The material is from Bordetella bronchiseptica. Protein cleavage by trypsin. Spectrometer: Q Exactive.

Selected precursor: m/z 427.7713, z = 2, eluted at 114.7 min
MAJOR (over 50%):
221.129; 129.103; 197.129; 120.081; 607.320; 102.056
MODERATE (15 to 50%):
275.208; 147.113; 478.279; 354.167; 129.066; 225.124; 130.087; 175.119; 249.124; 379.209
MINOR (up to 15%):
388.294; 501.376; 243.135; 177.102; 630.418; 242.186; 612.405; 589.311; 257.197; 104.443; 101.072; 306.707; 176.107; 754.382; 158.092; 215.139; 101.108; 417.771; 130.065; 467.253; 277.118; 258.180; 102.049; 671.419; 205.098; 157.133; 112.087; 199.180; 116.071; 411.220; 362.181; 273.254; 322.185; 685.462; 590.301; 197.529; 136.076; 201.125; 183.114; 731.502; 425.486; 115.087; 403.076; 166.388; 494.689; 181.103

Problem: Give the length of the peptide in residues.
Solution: 7 residues in total.

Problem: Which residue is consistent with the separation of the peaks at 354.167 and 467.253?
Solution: The peaks are 113.086 apart, matching leucine or isoleucine (L/I) with residue mass 113.084.

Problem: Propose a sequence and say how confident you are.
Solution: [Gln->pyro-Glu]-QIELIKK
Certainty: 99%
Competing matches: none found

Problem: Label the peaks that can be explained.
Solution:
101.072 → immonium Q
101.108 → immonium K
102.056 → immonium E
129.103 → y1-18
130.087 → y1-17
147.113 → y1
197.129 → a2
225.124 → b2
257.197 → y2-18
258.180 → y2-17
275.208 → y2
306.707 → y5-18^2
354.167 → b3
388.294 → y3
467.253 → b4
501.376 → y4
612.405 → y5-18
630.418 → y5

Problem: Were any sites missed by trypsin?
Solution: Cleavage was missed after K6, for a total of 1.

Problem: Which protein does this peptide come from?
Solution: Oligopeptide ABC transporter, oligopeptide-binding protein (L490_3203, A0ABR4RC59), residues 150 to 156.

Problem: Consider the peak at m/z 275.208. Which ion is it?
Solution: Peak m/z 275.208 -> y2: the last 2 residues (KK), charge 1+.